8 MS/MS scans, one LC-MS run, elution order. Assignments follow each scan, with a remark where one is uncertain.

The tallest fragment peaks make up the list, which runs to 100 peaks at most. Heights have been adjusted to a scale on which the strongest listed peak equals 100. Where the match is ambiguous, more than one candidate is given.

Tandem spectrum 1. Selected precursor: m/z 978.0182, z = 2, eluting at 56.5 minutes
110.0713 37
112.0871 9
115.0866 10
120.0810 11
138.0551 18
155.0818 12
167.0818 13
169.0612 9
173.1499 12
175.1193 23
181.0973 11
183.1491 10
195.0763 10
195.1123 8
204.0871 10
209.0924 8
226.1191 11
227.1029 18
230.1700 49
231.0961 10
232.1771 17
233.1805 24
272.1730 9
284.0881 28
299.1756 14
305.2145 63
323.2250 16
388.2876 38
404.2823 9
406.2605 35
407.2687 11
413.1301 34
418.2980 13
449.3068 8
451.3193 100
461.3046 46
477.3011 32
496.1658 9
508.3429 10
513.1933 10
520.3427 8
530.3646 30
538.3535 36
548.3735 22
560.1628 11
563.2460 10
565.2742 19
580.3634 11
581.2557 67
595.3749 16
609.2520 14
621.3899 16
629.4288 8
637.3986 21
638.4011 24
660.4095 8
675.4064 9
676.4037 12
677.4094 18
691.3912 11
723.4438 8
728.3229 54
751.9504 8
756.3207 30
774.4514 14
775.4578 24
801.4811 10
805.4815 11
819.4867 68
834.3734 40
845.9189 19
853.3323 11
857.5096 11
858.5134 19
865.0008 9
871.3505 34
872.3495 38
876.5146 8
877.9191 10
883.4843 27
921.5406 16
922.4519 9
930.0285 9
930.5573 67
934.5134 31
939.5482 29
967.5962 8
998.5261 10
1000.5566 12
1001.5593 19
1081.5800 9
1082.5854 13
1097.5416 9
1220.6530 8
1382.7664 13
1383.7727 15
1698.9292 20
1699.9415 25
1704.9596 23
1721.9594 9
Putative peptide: (+304.21)-TAPTLS(+79.97)PEHWK(+304.21)
Estimated confidence: favoured
Alternatives: (+304.21)-TAPT(+79.97)LSPEHWK(+304.21) [outside chance]
Fragment assignments under the best match: 451.3193 [y1+], 305.2145 [cleaved tag], 110.0713 [Imm-H], 406.2605 [b1+], 477.3011 [b2+], 637.3986 [y2+], 774.4514 [y3+], 1000.5566 [y5+], 857.5096 [b6-H3PO4+], 675.4064 [b4+], 1220.6530 [b9-H3PO4+], 449.3068 [a2+]

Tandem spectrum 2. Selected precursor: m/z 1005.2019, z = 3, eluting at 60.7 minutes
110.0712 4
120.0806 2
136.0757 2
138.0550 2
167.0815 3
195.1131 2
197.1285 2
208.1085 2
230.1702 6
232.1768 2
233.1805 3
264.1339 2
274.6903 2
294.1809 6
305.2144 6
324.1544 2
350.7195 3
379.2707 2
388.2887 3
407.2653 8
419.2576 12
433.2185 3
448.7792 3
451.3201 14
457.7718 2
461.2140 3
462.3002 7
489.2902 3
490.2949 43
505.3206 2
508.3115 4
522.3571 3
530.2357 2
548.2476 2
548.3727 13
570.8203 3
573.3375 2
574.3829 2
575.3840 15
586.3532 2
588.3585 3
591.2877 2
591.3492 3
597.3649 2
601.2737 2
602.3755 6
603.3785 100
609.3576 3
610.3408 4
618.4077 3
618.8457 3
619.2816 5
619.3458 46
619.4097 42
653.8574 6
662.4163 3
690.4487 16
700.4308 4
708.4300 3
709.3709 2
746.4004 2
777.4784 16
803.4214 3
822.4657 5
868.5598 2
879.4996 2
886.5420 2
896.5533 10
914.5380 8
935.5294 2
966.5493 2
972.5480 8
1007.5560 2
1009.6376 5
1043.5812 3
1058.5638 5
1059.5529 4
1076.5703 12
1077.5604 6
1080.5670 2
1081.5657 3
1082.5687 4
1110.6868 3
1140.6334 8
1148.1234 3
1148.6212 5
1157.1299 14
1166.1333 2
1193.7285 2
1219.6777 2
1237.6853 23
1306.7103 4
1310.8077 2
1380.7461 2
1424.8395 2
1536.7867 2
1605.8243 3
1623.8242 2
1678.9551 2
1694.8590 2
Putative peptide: (+304.21)-NALPPVLTTVNGQS(+79.97)PPEHSAPAK(+304.21)
Estimated confidence: secure
Alternatives: none
Fragment assignments: 603.3785 [b3+], 619.3458 [y9++], 490.2949 [b2+], 619.4097 [y3+], 1237.6853 [y9+], 777.4784 [y5+], 690.4487 [y4+], 575.3840 [a3+], 451.3201 [y1+], 1157.1299 [y20-H3PO4++], 419.2576 [b1+], 896.5533 [b6+], 972.5480 [prec-H3PO4+++], 1140.6334 [y8+], 914.5380 [y6+], 407.2653 [int. LPPV], 462.3002 [a2+], 653.8574 [y10-H3PO4++], 294.1809 [int. PPV], 305.2144 [cleaved tag], 619.2816 [int. PPEHSA], 1009.6376 [b7+], 610.3408 [y9-H2O++], 700.4308 [b4+], 110.0712 [Imm-H], 508.3115 [int. PPVLT], 1306.7103 [y10-H3PO4+], 1605.8243 [y13-H3PO4+], 522.3571 [y2+], 803.4214 [y13-H3PO4++], 461.2140 [int. PPEH], 609.3576 [int. PPVLTT], 570.8203 [y8++], 1110.6868 [b8+], 1043.5812 [y7+], 457.7718 [y6++], 1678.9551 [b14-H3PO4+], 195.1131 [int. PP], 1219.6777 [y9-H2O+], 197.1285 [int. PV], 1310.8077 [b10+], 548.2476 [int. PPEHS], 746.4004 [y12-H3PO4++], 1193.7285 [b9-H2O+], 324.1544 [int. PPE], 1424.8395 [b11+], 586.3532 [b3-NH3+], 868.5598 [a6+]

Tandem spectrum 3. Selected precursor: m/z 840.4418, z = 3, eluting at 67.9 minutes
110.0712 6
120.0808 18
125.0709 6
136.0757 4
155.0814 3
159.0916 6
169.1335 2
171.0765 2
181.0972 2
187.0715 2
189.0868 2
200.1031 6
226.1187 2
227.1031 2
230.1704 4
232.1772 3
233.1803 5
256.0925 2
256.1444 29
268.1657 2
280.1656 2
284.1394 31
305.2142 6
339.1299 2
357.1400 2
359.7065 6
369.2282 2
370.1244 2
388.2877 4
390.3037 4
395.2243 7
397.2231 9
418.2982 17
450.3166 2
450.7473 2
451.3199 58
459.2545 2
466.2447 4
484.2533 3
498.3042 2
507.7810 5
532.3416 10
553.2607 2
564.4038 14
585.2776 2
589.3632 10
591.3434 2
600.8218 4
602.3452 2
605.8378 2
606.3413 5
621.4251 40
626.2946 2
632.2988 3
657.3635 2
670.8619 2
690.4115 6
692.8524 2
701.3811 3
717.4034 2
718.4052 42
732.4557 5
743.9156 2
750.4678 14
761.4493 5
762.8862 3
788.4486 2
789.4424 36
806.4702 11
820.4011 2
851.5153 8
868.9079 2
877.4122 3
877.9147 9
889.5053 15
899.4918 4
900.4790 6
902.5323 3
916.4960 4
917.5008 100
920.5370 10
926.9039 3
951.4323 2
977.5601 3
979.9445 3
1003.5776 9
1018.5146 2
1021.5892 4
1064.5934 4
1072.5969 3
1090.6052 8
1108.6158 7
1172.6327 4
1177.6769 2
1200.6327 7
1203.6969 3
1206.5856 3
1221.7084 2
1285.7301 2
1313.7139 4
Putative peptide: (+304.21)-INGEAQPWLSTS(+79.97)TEGLK(+304.21)
Estimated confidence: probable
Alternatives: none
Fragment assignments: 917.5008 [b6+], 451.3199 [y1+], 718.4052 [b4+], 621.4251 [y3+], 789.4424 [b5+], 284.1394 [int. PW], 256.1444 [int. PW-CO], 418.2982 [b1+], 889.5053 [a6+], 564.4038 [y2+], 750.4678 [y4+], 532.3416 [b2+], 920.5370 [y6-H3PO4+], 589.3632 [b3+], 397.2231 [int. PWL], 851.5153 [y5+], 1200.6327 [b8+], 1108.6158 [y8-H3PO4+], 305.2142 [cleaved tag], 900.4790 [b6-NH3+], 159.0916 [Imm-W], 690.4115 [a4+], 200.1031 [int. AQ], 732.4557 [y4-H2O+], 761.4493 [a5+], 1172.6327 [a8+], 1021.5892 [y7-H3PO4+], 899.4918 [b6-H2O+], 390.3037 [a1+], 1313.7139 [b9+], 701.3811 [b4-NH3+], 484.2533 [int. PWLS], 1206.5856 [y8+], 187.0715 [int. GE], 1018.5146 [y6+], 226.1187 [int. QP], 1221.7084 [y9-H3PO4+], 171.0765 [int. ST-H2O], 1285.7301 [a9+], 189.0868 [int. ST]

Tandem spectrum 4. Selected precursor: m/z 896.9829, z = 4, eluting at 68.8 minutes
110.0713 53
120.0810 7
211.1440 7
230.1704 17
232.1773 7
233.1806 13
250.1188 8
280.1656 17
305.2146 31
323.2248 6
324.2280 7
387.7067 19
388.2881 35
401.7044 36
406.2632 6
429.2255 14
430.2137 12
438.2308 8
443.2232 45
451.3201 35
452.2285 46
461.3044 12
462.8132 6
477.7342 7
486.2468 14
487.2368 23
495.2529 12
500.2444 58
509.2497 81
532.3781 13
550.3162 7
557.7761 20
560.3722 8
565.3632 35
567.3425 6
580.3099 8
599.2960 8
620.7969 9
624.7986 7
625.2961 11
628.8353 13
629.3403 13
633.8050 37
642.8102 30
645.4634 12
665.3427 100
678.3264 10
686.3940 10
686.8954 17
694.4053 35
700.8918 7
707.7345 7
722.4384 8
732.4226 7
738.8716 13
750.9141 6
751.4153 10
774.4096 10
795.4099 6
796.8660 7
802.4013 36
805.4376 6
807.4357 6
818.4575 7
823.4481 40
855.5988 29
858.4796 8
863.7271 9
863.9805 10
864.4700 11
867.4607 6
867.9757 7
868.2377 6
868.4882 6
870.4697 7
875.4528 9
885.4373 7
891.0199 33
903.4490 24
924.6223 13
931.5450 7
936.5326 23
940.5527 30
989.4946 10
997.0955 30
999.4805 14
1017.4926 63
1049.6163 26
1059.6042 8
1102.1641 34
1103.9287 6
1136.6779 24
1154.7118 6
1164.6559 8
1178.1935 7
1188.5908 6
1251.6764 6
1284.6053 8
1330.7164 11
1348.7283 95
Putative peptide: (+304.21)-TGSDHTNPTS(+79.97)PLLVK(+304.21)PSDLLEENK(+304.21)
Estimated confidence: favoured
Alternatives: (+304.21)-TGSDHTNPT(+79.97)SPLLVK(+304.21)PSDLLEENK(+304.21) [outside chance]
Fragment assignments under the best match: 665.3427 [b4+], 1348.7283 [y9+], 509.2497 [b7++], 1017.4926 [b7+], 500.2444 [b7-H2O++], 110.0713 [Imm-H], 452.2285 [b6++], 443.2232 [b6-H2O++], 823.4481 [y4+], 802.4013 [b5+], 401.7044 [b5++], 694.4053 [y3+], 565.3632 [y2+], 451.3201 [y1+], 1102.1641 [y14++], 891.0199 [y10++], 305.2146 [cleaved tag], 642.8102 [b10-H3PO4++], 997.0955 [y12++], 940.5527 [y11++], 855.5988 [int. PLLVK(+304.21)], 1049.6163 [y6+], 903.4490 [b6+], 1136.6779 [y15-H3PO4++], 936.5326 [y5+], 557.7761 [b8++], 999.4805 [b7-H2O+], 532.3781 [int. VK(+304.21)], 645.4634 [int. LVK(+304.21)], 1330.7164 [y9-H2O+], 989.4946 [a7+], 774.4096 [a5+], 875.4528 [a6+], 1284.6053 [b10-H3PO4+], 599.2960 [b9-H2O++], 732.4226 [int. K(+304.21)PSD], 211.1440 [int. PL], 885.4373 [b6-H2O+], 550.3162 [b3+], 796.8660 [b12++], 931.5450 [y11-H2O++], 324.2280 [int. PLL], 1251.6764 [y8+], 805.4376 [y4-H2O+], 406.2632 [b1+]

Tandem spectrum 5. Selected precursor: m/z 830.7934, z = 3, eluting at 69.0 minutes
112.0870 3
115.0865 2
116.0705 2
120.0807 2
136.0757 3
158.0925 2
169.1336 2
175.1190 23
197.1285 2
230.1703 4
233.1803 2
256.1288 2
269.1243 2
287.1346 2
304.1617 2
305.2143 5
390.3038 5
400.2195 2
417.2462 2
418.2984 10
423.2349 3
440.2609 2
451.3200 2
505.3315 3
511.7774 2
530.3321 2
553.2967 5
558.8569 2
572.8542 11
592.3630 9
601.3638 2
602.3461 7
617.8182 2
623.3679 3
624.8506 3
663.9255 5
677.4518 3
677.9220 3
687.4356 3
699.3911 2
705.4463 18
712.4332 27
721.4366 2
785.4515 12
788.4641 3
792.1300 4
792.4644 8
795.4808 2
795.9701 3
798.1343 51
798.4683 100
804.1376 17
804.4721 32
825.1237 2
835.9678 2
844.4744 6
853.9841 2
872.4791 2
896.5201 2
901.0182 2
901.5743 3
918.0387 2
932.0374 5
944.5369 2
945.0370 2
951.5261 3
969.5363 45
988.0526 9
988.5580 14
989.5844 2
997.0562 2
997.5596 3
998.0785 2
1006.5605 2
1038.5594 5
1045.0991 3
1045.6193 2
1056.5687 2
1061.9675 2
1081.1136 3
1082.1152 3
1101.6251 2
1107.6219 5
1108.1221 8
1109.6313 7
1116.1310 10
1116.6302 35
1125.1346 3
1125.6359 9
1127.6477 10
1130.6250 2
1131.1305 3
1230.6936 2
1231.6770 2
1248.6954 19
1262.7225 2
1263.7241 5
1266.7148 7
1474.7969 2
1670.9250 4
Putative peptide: (+304.21)-ISSLPVSRPIS(+79.97)PSPSAILER
Estimated confidence: secure
Alternatives: none
Fragment assignments: 798.4683 [prec-H3PO4+++ iso1], 798.1343 [prec-H3PO4+++], 969.5363 [y9+], 804.4721 [b13-H3PO4++], 712.4332 [b11-H3PO4++], 175.1190 [y1+], 1248.6954 [y12-H3PO4+], 705.4463 [b4+], 988.5580 [y19-H3PO4++ iso1], 785.4515 [y7+], 572.8542 [b8++], 418.2984 [b1+], 592.3630 [b3+], 988.0526 [y19-H3PO4++], 305.2143 [cleaved tag], 390.3038 [a1+], 932.0374 [b16-H3PO4++], 553.2967 [int. PSPSAI], 1038.5594 [y10-H3PO4+], 624.8506 [y12-H3PO4++], 951.5261 [y9-H2O+], 677.4518 [a4+], 677.9220 [b10++], 687.4356 [b4-H2O+], 505.3315 [b2+], 112.0870 [Imm-R-NH3], 901.5743 [b6+], 417.2462 [y3+], 601.3638 [y5+], 400.2195 [y3-NH3+], 945.0370 [y18-H3PO4++ iso1], 872.4791 [y8+], 896.5201 [b15-H3PO4++], 158.0925 [y1-NH3+], 825.1237 [prec-NH3+++], 197.1285 [int. PV], 944.5369 [y18-H3PO4++], 304.1617 [y2+], 256.1288 [int. PSA], 901.0182 [y17-H3PO4++], 169.1336 [int. PV-CO], 440.2609 [int. PVSR], 287.1346 [y2-NH3+], 530.3321 [y4+]

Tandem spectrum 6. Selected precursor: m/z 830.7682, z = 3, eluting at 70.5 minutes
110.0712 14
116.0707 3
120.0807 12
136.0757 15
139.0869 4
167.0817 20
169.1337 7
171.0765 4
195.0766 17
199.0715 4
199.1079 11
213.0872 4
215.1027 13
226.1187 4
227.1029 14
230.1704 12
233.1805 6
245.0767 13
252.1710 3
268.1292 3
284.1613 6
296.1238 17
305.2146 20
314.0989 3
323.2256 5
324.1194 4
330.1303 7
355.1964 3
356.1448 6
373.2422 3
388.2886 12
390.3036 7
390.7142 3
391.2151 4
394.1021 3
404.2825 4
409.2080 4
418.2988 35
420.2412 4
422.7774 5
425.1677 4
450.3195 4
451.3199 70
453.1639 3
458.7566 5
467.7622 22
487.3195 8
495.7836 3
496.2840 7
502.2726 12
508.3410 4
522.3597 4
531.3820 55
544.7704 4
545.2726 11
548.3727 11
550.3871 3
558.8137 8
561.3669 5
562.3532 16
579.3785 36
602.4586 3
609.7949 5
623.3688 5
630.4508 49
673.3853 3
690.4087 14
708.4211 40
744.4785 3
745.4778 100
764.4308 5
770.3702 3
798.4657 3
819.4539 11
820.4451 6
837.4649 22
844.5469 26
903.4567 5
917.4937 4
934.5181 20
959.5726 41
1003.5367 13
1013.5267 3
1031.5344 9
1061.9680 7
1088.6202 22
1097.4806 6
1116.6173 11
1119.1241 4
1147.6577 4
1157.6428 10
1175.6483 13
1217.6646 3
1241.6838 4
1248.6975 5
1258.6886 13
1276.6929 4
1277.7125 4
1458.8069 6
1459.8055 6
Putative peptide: (+304.21)-LLVDVDESTLS(+79.97)PEEQK(+304.21)
Estimated confidence: secure
Alternatives: none
Fragment assignments: 745.4778 [b4+], 451.3199 [y1+], 531.3820 [b2+], 630.4508 [b3+], 959.5726 [b6+], 708.4211 [y3+], 579.3785 [y2+], 418.2988 [b1+], 844.5469 [b5+], 467.7622 [y5++], 1088.6202 [b7+], 837.4649 [y4+], 305.2146 [cleaved tag], 934.5181 [y5+], 562.3532 [y2-NH3+], 227.1029 [int. PE], 690.4087 [y3-H2O+], 1258.6886 [b9-H2O+], 1003.5367 [y6-H3PO4+], 245.0767 [int. DE], 1175.6483 [b8+], 215.1027 [int. VD], 502.2726 [y6-H3PO4++], 199.1079 [int. PE-CO], 1116.6173 [y7-H3PO4+], 819.4539 [y4-H2O+], 1157.6428 [b8-H2O+], 558.8137 [y7-H3PO4++], 330.1303 [int. DVD], 390.3036 [a1+], 356.1448 [int. PEE], 1459.8055 [b11-H3PO4+ iso1], 820.4451 [y4-NH3+], 1458.8069 [b11-H3PO4+], 458.7566 [y5-H2O++], 561.3669 [y2-H2O+], 1248.6975 [a9+], 1276.6929 [b9+], 917.4937 [y5-NH3+], 1147.6577 [a8+], 602.4586 [a3+], 1217.6646 [y8-H3PO4+], 394.1021 [int. S(+79.97)PE]

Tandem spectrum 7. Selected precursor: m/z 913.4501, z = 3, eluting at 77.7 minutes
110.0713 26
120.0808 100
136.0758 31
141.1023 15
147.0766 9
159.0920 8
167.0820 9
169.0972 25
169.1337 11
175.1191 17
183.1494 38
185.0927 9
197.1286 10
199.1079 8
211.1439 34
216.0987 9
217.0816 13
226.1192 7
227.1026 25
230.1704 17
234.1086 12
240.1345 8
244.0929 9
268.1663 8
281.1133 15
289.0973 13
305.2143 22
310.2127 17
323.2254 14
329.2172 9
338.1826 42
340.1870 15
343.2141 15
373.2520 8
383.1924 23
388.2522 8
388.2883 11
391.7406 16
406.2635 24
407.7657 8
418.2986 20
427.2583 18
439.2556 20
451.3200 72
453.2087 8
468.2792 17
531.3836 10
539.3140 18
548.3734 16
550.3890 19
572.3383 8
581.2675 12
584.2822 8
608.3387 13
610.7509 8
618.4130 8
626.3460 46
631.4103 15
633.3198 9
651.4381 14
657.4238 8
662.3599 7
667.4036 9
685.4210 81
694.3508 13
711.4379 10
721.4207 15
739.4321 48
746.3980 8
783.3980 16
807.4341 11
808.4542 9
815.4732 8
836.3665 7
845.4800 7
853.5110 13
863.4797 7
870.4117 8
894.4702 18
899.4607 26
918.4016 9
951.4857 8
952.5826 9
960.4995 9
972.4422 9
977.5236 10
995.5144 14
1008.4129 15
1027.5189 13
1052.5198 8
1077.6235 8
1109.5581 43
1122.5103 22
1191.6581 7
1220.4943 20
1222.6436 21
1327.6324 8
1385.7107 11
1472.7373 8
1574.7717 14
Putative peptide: (+304.21)-TPS(+79.97)LPAVDTSYINTSLIQDYR
Estimated confidence: probable
Alternatives: none
Fragment assignments: 685.4210 [b4-H3PO4+], 1109.5581 [y9+], 338.1826 [y2+], 136.0758 [Imm-Y], 406.2635 [b1+], 383.1924 [int. PAVD], 305.2143 [cleaved tag], 1222.6436 [y10+], 894.4702 [y7+], 175.1191 [y1+], 783.3980 [b4+], 995.5144 [y8+], 853.5110 [b6-H3PO4+], 694.3508 [y5+], 581.2675 [y4+], 807.4341 [y6+], 1385.7107 [y11+], 952.5826 [b7-H3PO4+], 951.4857 [b6+], 572.3383 [b3-H3PO4+], 268.1663 [int. PAV], 1472.7373 [y12+], 453.2087 [y3+]

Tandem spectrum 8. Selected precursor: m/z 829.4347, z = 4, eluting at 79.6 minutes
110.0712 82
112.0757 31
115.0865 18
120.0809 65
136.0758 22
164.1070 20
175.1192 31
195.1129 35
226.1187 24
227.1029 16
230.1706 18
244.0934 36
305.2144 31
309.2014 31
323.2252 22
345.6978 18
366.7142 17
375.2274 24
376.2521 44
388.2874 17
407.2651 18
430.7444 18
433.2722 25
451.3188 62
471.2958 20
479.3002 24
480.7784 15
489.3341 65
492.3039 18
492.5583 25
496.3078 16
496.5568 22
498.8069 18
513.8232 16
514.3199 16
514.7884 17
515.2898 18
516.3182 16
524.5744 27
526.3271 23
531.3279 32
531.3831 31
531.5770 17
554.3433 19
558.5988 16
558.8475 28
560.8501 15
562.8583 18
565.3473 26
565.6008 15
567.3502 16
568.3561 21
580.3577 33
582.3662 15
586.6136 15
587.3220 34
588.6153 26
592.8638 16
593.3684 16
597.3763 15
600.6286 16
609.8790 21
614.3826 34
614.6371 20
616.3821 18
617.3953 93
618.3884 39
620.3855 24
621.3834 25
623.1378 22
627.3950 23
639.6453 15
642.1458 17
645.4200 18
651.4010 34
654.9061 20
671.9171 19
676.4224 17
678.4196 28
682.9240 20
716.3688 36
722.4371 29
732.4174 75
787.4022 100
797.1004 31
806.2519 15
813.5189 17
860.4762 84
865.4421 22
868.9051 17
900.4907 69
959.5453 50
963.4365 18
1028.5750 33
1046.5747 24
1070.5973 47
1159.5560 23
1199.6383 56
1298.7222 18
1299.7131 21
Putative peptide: (+304.21)-ALQDQVSIQSADAQEQVEGLLAENNALR
Estimated confidence: secure
Alternatives: none
Fragment assignments: 787.4022 [y7+], 617.3953 [b3+], 860.4762 [b5+], 732.4174 [b4+], 900.4907 [y8+], 489.3341 [b2+], 1199.6383 [y11+], 959.5453 [b6+], 1070.5973 [y10+], 376.2521 [b1+], 716.3688 [y6+], 587.3220 [y5+], 1028.5750 [b7-H2O+], 175.1192 [y1+], 305.2144 [cleaved tag], 1046.5747 [b7+], 1298.7222 [y12+]

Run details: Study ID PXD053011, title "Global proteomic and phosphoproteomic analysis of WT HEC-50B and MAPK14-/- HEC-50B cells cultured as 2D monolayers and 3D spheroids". Species of origin: Homo sapiens. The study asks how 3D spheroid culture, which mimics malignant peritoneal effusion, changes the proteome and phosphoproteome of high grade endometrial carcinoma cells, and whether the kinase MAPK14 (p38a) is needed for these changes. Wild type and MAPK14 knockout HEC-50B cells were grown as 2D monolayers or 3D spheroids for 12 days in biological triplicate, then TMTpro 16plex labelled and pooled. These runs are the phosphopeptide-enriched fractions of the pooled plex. The sample: strain: HEC-50B; material: cells; time: 12 days culture; extract: phosphopeptides (Fe-NTA enrichment); mixed conditions: wild type and MAPK14 knockout, 2D monolayer and 3D spheroid; fraction: 1. The proteins were cleaved with trypsin. Mass spectrometer: Orbitrap Exploris 480. Fragmentation method: HCD.